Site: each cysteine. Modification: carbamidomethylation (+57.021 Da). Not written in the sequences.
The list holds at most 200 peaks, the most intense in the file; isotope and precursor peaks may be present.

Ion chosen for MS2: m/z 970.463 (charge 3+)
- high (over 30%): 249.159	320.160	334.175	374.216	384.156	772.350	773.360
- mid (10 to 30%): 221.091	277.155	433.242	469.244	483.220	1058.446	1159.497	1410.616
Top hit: IYGYVLGGGVTADAYHITGNDPEGN(+0.98)GAAR - low
Precursor neutral mass: 2908.367 Da
Ions assigned: 374.216 y4 | 772.350 y8 | 1058.446 y11 | 1159.497 y12 | 277.155 b2 | 334.175 b3 | 249.159 a2 | 221.091 internal YG | 320.160 internal GYV | 384.156 internal YGY | 433.242 internal GYVL | 483.220 internal YGYV | 773.360 y8 isotope

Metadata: Sample: Microbacterium sp. Proteolysis: trypsin. The instrument in this experiment was Q Exactive HF.